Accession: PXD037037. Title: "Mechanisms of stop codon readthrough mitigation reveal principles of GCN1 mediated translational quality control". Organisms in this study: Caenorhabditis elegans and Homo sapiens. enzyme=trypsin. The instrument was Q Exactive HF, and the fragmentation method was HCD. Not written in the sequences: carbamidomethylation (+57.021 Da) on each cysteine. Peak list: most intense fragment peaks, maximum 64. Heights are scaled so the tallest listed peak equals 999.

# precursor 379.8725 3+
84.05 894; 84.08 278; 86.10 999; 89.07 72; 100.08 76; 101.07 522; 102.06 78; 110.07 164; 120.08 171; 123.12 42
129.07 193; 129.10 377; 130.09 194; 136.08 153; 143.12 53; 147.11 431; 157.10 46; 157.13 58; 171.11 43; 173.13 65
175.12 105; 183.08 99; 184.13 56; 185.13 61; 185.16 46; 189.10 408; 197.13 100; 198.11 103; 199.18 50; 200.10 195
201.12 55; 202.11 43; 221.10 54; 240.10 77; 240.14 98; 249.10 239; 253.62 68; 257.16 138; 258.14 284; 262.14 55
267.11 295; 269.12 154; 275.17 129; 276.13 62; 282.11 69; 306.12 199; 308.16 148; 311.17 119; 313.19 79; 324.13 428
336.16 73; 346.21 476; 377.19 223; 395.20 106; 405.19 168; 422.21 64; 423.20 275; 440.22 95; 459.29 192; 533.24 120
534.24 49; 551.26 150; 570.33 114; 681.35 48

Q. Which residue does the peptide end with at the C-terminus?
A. Lysine, written K.

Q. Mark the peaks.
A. 147.11 (y1+ +K); 275.17 (y2+ +Q); 346.21 (y3+ +A); 459.29 (y4+ +L); 267.11 (b2+ +EH); 324.13 (b3+ +G); 423.20 (b4+ +V); 551.26 (b5+ +Q); 276.13 (b5++); 129.10 (y1-H2O+); 130.09 (y1-NH3+); 257.16 (y2-H2O+); 258.14 (y2-NH3+); 570.33 (y5-NH3+); 249.10 (b2-H2O+); 306.12 (b3-H2O+); 405.19 (b4-H2O+); 533.24 (b5-H2O+); 102.06 (a1+); 395.20 (a4+); 157.10 (int. GV); 157.13 (int. LA-CO); 185.13 (int. LA); 200.10 (int. AQ); 313.19 (int. QLA); 422.21 (int. HGVQ); 84.05 (immonium E-H2O); 84.08 (immonium K-NH3); 86.10 (immonium L/I); 101.07 (immonium Q); 110.07 (immonium H)

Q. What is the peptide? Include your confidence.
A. EHGVQQLAQK (prob. 99%)

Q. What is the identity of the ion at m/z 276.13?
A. At m/z 276.13: b5++, corresponding to the first 5 residues (EHGVQ), charge 2+.

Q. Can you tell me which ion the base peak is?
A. At m/z 86.10: immonium L/I, corresponding to the immonium ion of leucine or isoleucine.

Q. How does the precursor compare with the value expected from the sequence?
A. The m/z should be 379.8719 in theory, so the error is +1.6 ppm.

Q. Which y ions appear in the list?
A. y1, y2, y3 and y4.